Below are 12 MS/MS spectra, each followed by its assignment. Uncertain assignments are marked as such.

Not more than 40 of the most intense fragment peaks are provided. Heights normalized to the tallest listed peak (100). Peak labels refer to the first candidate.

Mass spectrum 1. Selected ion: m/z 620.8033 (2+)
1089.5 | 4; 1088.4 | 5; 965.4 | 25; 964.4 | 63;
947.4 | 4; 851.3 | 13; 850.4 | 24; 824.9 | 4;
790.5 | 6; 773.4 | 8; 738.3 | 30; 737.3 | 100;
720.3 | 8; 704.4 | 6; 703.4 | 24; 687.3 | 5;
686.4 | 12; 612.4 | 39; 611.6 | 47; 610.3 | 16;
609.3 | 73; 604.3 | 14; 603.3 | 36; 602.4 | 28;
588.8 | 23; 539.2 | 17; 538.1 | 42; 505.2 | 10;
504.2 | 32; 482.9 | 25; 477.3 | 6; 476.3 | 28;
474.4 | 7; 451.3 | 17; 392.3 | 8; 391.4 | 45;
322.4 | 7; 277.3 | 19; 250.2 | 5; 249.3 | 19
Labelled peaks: 451.3 = y3 +EM(ox)R, 538.1 = y4 +S, 609.3 = y5 +A, 737.3 = y6 +Q, 850.4 = y7 +I, 964.4 = y8 +N, 482.9 = y8^2+, 277.3 = b2 +YI, 504.2 = b4 +NI, 703.4 = b6 +QA, 790.5 = b7 +S, 720.3 = y6-NH3, 947.4 = y8-NH3, 686.4 = b6-NH3, 773.4 = b7-NH3, 249.3 = a2, 476.3 = a4, 611.6 = precursor-H2O^2+, 505.2 = b4 isotope, 539.2 = y4 isotope, 610.3 = y5 isotope, 687.3 = b6-NH3 isotope, 704.4 = b6 isotope, 738.3 = y6 isotope, 851.3 = y7 isotope, 965.4 = y8 isotope
Hits:
1) YINIQASEM(ox)R (confidence 99%)
Protein: Sodium-coupled permease (sll1087, P74252)
Protein positions: 357-366

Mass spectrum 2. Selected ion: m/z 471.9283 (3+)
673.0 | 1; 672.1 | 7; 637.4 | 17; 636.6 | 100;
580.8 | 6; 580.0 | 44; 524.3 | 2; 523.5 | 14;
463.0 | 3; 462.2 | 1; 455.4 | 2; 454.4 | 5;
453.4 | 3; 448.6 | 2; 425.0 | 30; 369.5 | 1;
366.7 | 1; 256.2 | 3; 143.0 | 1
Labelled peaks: 523.5 = y9^2+, 580.0 = y10^2+ +L, 636.6 = y11^2+ +I, 425.0 = y11^3+, 672.1 = y12^2+ +A, 448.6 = y12^3+, 143.0 = b2 +AA, 256.2 = b3 +I
Hits:
1) AAILNAEAEQQKK (confidence 90%)
Protein: Uncharacterized protein slr1128 (slr1128, P72655)
Protein positions: 217-229

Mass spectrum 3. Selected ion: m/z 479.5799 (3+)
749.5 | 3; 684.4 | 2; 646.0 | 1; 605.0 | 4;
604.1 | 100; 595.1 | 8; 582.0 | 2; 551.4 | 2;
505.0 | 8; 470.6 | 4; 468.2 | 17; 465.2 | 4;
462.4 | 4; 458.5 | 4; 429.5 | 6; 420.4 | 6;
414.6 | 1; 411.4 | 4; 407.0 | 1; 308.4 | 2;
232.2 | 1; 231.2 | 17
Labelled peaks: 231.2 = y2 +PD, 458.5 = b4, 684.4 = b6 +PE, 505.0 = b9^2+ +KPV, 604.1 = b11^2+ +PT, 411.4 = y4-H2O, 595.1 = b11-H2O^2+
Hits:
1) KEEAPEKPVPTPD (confidence 90%)
Protein: High-affinity Na(+)/H(+) antiporter NhaS3 (nhaS3, Q55190)
Protein positions: 449-461

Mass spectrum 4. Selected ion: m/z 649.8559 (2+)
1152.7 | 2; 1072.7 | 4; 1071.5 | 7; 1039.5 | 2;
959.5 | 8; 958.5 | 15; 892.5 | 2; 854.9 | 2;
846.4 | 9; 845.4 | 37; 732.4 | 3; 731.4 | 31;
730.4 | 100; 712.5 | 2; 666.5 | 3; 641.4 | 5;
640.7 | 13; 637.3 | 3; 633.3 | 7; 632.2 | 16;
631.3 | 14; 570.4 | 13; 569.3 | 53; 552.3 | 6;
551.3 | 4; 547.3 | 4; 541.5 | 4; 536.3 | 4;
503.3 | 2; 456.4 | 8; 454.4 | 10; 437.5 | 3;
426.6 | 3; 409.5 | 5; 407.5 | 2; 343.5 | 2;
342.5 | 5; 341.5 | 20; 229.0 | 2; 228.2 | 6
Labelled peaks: 536.3 = y4, 730.4 = y6 +PP, 845.4 = y7 +D, 958.5 = y8 +L, 1071.5 = y9 +L, 228.2 = b2 +IN, 454.4 = b4 +LL, 569.3 = b5 +D, 666.5 = b6 +P, 892.5 = b8 +PE, 1039.5 = b9 +M(ox), 1152.7 = b10 +I, 712.5 = y6-H2O, 551.3 = b5-H2O, 552.3 = b5-NH3, 640.7 = precursor-H2O^2+, 570.4 = b5 isotope, 731.4 = y6 isotope, 846.4 = y7 isotope, 959.5 = y8 isotope
Hits:
1) INLLDPPEM(ox)IK (confidence 99%)
Protein: Tryptophan--tRNA ligase (trpS, P73655)
Protein positions: 211-221

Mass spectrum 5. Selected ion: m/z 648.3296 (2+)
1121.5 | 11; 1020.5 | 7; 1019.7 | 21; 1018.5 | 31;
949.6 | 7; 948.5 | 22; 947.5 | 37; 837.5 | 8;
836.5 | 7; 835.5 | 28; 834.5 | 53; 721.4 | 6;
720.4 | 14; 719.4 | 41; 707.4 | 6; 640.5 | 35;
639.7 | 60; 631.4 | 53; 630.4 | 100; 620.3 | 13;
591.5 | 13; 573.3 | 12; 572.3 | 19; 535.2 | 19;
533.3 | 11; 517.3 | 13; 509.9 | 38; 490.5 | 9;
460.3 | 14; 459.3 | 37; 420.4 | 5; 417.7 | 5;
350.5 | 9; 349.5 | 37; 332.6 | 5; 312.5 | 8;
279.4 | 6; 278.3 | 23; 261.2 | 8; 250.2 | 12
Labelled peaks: 459.3 = y3 +FHR, 572.3 = y4 +L, 719.4 = y5 +F, 834.5 = y6 +D, 417.7 = y6^2+, 947.5 = y7 +L, 1018.5 = y8 +A, 509.9 = y8^2+, 591.5 = y9^2+ +Y, 278.3 = b2 +NY, 837.5 = b7, 1121.5 = b9 +FH, 261.2 = b2-NH3, 707.4 = b6-NH3, 250.2 = a2, 639.7 = precursor-H2O^2+, 460.3 = y3 isotope, 720.4 = y5 isotope, 835.5 = y6 isotope, 948.5 = y7 isotope, 1019.7 = y8 isotope
Hits:
1) NYALDFLFHR (confidence 99%)
Protein: Nitrate transport protein NrtD (nrtD, P73449)
Protein positions: 261-270

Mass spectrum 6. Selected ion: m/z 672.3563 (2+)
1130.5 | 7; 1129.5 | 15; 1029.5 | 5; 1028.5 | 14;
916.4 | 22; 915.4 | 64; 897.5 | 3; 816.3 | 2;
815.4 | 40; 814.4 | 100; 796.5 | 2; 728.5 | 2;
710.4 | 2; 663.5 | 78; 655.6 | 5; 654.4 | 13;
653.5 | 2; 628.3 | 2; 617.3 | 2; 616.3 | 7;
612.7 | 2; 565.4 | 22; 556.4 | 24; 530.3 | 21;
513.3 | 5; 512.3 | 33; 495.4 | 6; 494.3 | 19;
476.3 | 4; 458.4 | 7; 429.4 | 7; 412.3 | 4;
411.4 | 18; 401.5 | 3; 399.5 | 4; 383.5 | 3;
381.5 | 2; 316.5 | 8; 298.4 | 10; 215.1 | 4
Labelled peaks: 616.3 = y6, 814.4 = y8 +PT, 915.4 = y9 +T, 458.4 = y9^2+, 1028.5 = y10 +I, 1129.5 = y11 +T, 565.4 = y11^2+, 215.1 = b2 +TL, 429.4 = b4 +TI, 530.3 = b5 +T, 728.5 = b7 +PT, 796.5 = y8-H2O, 897.5 = y9-H2O, 556.4 = y11-H2O^2+, 411.4 = b4-H2O, 512.3 = b5-H2O, 710.4 = b7-H2O, 663.5 = precursor-H2O^2+, 412.3 = b4-H2O isotope, 617.3 = y6 isotope, 815.4 = y8 isotope, 916.4 = y9 isotope, 1029.5 = y10 isotope, 1130.5 = y11 isotope
Hits:
1) TLTITPTPDAEGK (confidence 90%)
Protein: Putative zinc metalloprotease slr1821 (slr1821, P73714)
Protein positions: 193-205

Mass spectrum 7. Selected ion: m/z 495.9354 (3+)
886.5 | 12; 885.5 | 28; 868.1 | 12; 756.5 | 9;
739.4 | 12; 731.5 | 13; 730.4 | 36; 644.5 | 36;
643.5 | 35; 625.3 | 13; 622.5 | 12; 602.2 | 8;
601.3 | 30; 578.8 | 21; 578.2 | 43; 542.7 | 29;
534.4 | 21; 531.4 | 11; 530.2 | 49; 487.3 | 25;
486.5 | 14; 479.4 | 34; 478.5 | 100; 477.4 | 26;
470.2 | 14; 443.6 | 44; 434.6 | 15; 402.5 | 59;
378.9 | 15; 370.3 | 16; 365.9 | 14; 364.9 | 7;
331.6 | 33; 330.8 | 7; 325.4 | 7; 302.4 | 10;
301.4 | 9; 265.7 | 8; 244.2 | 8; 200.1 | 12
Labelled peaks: 530.2 = y5, 265.7 = y5^2+, 643.5 = y6 +L, 756.5 = y7 +L, 378.9 = y7^2+, 487.3 = b4, 730.4 = b7 +GVS, 365.9 = b7^2+, 625.3 = b6-H2O or y6-H2O, 731.5 = b7 isotope
Hits:
1) (ac)-EESVGVSLLANVAR (confidence 90%)
Protein: Sll1691 protein (sll1691, P73708)
Protein positions: 2-15

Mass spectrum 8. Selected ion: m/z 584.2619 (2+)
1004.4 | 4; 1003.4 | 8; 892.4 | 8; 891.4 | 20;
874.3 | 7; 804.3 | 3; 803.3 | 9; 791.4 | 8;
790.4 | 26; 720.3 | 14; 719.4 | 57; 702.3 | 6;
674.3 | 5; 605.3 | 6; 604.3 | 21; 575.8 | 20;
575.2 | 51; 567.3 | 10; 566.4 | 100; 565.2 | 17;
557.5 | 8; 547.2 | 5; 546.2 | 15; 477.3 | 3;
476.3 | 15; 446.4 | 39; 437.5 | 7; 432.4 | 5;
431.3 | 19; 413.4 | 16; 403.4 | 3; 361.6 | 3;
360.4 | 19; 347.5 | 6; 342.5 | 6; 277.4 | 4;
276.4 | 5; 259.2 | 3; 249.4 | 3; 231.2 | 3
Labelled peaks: 476.3 = y4, 604.3 = y5 +Q, 719.4 = y6 +D, 360.4 = y6^2+, 790.4 = y7 +A, 891.4 = y8 +T, 446.4 = y8^2+, 702.3 = y6-NH3, 431.3 = b4-H2O, 546.2 = b5-H2O, 674.3 = b6-H2O, 803.3 = b7-H2O, 1003.4 = b9-H2O, 575.2 = precursor-H2O^2+, 432.4 = b4-H2O isotope, 477.3 = y4 isotope, 547.2 = b5-H2O isotope, 605.3 = y5 isotope, 720.3 = y6 isotope, 791.4 = y7 isotope
Hits:
1) EFTADQEAEK (confidence 99%)
Protein: ABC transporter (sll0759, Q55619)
Protein positions: 243-252

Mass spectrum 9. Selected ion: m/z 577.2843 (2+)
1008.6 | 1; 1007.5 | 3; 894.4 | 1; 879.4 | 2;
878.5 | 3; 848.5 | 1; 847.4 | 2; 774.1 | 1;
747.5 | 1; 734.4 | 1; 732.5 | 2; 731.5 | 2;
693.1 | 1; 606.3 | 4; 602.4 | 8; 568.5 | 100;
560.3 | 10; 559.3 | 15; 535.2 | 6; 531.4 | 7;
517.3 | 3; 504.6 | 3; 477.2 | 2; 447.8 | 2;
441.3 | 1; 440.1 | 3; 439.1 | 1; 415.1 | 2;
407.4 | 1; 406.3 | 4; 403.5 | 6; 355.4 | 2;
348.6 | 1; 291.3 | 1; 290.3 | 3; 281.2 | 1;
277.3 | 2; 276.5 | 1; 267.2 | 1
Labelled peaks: 290.3 = y2 +DR, 531.4 = y4 +QI, 602.4 = y5 +A, 731.5 = y6 +E, 878.5 = y7 +F, 1007.5 = y8-H2O, 406.3 = b3-NH3, 535.2 = b4-NH3, 606.3 = b5-NH3, 847.4 = b7-NH3, 568.5 = precursor-H2O^2+, 407.4 = b3-NH3 isotope, 848.5 = b7-NH3 isotope, 879.4 = y7 isotope
Hits:
1) QFFEAQIDR (confidence 99%)
Protein: Sll1734 protein (sll1734, P73393)
Protein positions: 406-414

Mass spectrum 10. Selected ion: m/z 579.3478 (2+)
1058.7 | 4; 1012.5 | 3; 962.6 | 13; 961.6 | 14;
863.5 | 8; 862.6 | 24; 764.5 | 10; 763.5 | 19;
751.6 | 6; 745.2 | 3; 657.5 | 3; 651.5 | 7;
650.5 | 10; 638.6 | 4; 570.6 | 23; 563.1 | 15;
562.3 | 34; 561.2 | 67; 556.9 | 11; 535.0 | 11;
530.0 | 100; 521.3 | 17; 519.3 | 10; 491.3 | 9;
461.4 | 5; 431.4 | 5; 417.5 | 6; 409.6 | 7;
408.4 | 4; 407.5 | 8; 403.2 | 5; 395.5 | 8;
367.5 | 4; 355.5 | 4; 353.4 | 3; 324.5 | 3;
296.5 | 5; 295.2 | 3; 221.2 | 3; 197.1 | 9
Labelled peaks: 407.5 = y3 +FLK, 650.5 = y5 +QD, 763.5 = y6 +L, 862.6 = y7 +V, 961.6 = y8 +V, 1058.7 = y9 +P, 530.0 = y9^2+, 197.1 = b2 +VP, 296.5 = b3 +V, 395.5 = b4 +V, 751.6 = b7 +LQD, 367.5 = a4, 570.6 = precursor-H2O^2+, 764.5 = y6 isotope, 863.5 = y7 isotope
Hits:
1) VPVVLQDFLK (confidence 98%)
Protein: Serine--tRNA ligase (serS, P73201)
Protein positions: 417-426

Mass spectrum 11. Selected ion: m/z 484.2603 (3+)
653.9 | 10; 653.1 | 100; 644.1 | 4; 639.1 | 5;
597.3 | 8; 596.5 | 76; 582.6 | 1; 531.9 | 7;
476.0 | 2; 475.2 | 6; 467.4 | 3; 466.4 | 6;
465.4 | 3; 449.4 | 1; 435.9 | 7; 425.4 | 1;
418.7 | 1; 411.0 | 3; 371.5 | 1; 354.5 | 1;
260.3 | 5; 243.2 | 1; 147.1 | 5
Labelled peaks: 147.1 = y1 +K, 475.2 = y8^2+, 531.9 = y9^2+ +L, 653.1 = b11^2+, 466.4 = y8-H2O^2+
Hits:
1) M(ox)KLLFDENLSPK (confidence 25%)

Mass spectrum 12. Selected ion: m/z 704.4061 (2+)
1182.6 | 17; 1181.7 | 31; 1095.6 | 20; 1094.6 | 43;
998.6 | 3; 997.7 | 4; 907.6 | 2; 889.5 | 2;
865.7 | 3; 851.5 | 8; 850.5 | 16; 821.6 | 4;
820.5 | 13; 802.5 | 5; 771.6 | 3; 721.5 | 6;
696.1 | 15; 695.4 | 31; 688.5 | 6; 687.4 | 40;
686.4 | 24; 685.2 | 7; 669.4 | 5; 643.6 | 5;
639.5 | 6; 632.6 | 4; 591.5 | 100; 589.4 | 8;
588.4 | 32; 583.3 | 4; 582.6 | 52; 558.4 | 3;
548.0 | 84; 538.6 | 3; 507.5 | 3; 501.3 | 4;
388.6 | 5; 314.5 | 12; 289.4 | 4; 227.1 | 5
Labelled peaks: 501.3 = y4, 588.4 = y5 +S, 687.4 = y6 +V, 850.5 = y7 +Y, 1094.6 = y9 +PF, 548.0 = y9^2+, 1181.7 = y10 +S, 591.5 = y10^2+, 227.1 = b2 +LL, 558.4 = b5 +SPF, 721.5 = b6 +Y, 820.5 = b7 +V, 907.6 = b8 +S, 669.4 = y6-H2O, 582.6 = y10-H2O^2+, 802.5 = b7-H2O, 889.5 = b8-H2O, 695.4 = precursor-H2O^2+, 589.4 = y5 isotope, 688.5 = y6 isotope, 821.6 = b7 isotope, 851.5 = y7 isotope, 1095.6 = y9 isotope, 1182.6 = y10 isotope
Hits:
1) LLSPFYVSLVNR (confidence 99%)
Protein: High-affinity Na(+)/H(+) antiporter NhaS3 (nhaS3, Q55190)
Protein positions: 262-273

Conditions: The sample under study is from Synechocystis sp. PCC 6803. The proteins were cleaved with trypsin. Recorded on LTQ Orbitrap Velos. Fragment masses are of low resolution, good to about 0.5 m/z.